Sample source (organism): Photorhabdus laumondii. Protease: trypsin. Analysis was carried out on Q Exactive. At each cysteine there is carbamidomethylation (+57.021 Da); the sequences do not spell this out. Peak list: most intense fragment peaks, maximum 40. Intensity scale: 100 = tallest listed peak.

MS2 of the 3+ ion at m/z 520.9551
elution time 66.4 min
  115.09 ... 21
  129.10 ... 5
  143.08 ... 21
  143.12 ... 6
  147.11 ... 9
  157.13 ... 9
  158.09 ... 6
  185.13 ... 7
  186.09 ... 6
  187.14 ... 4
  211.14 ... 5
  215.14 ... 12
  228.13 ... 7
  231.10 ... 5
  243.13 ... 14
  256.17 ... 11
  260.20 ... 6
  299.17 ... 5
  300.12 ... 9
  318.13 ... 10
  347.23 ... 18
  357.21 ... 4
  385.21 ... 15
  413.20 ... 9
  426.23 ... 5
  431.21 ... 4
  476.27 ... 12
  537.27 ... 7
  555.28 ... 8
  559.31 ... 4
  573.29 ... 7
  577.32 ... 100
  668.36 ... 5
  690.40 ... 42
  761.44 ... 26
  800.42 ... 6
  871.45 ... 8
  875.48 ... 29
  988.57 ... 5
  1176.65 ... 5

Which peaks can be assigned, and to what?
y1 147.11
y2 260.20
y3 347.23
y4 476.27
y5 577.32
y6 690.40
y7 761.44
y8 875.48
y9 988.57
y11 1176.65
b2 143.08
b3 256.17
b4 385.21
b6 573.29
b8 800.42
b9 871.45
y1-H2O 129.10
y5-H2O 559.31
b6-H2O 555.28
b7-H2O 668.36
a2 115.09
a4 357.21
int AL-CO 157.13
int NA-CO 158.09
int AL 185.13
int NA 186.09
int TL-CO 187.14
int TL 215.14
int LN 228.13
int TE 231.10
int LE 243.13
int LNA 299.17
int EST-H2O 300.12
int EST 318.13
int LEST 431.21

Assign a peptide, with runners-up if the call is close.
AALESTLNAITESLK - confident, 99%

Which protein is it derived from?
DNA-binding protein HU-alpha (hupA, A0A6L9JV78), residues 23 to 37.

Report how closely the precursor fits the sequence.
Error in ppm: +1.8 (calculated m/z 520.9542).

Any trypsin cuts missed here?
No missed sites.